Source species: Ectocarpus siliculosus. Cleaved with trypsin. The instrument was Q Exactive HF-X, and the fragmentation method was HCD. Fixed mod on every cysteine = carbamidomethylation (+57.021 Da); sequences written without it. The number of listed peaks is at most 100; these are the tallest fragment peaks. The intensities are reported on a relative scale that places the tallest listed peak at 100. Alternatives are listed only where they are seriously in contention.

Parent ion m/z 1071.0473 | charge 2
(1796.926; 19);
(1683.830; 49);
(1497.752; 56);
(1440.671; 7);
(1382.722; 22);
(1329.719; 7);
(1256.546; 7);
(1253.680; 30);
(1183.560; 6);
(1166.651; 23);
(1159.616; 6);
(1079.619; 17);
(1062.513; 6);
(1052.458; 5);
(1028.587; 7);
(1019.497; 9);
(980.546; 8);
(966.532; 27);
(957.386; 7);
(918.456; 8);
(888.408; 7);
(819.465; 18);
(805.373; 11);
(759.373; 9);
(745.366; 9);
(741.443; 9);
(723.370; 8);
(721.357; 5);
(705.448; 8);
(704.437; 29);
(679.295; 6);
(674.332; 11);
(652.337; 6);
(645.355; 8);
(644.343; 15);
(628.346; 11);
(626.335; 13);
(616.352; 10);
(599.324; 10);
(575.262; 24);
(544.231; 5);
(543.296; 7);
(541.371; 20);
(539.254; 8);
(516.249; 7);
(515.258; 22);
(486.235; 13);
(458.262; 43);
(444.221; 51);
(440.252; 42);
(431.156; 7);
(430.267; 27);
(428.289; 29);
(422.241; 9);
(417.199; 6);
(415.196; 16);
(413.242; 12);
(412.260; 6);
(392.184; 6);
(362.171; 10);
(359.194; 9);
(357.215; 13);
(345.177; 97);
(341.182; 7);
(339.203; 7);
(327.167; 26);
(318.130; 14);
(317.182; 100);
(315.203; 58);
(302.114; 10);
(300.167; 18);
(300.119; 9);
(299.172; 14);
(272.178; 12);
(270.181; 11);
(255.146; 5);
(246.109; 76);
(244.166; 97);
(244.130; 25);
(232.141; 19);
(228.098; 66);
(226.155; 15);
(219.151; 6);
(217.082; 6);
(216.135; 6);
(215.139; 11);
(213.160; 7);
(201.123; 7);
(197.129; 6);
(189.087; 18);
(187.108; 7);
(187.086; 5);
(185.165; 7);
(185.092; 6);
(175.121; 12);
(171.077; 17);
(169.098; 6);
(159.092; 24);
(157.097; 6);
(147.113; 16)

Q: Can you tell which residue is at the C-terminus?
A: Lysine, i.e. K.

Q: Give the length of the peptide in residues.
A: 19 residues long.

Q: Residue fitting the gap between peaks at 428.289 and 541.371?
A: For a gap of 113.082, the match is leucine or isoleucine (L/I), with residue mass 113.084.

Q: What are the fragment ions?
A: 147.113 is y1; 157.097 is internal-GV; 159.092 is imm(W); 169.098 is internal-AP; 171.077 is b2-H2O; 185.165 is internal-VL-CO; 189.087 is b2; 201.123 is internal-SL; 213.160 is internal-VL; 217.082 is internal-ES; 226.155 is y2-H2O; 228.098 is b3-H2O; 244.130 is internal-SGV; 244.166 is y2; 246.109 is b3; 270.181 is internal-GVL; 302.114 is internal-WD; 315.203 is y3; 317.182 is a4; 327.167 is b4-H2O; 345.177 is b4; 357.215 is internal-SGVL; 392.184 is internal-DYL; 415.196 is internal-LWD; 417.199 is internal-ESSL; 428.289 is y4; 430.267 is a5; 431.156 is internal-WDE; 440.252 is b5-H2O; 458.262 is b5; 539.254 is internal-LFDY; 541.371 is y5; 626.335 is b6-H2O; 644.343 is b6; 704.437 is y6; 759.373 is b7; 819.465 is y7; 888.408 is b8; 966.532 is y8; 1079.619 is y9; 1166.651 is y10; 1253.680 is y11; 1382.722 is y12; 1497.752 is y13; 1683.830 is y14; 1796.926 is y15

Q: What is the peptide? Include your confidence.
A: TSGVLWDESSLFDYLLAPK (99%)

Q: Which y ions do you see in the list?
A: y1, y2, y3, y4, y5, y6, y7, y8, y9, y10, y11, y12, y13, y14 and y15.

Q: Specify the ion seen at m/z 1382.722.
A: The ion observed at m/z 1382.722 is y12. It represents the last 12 residues (ESSLFDYLLAPK), charge 1+.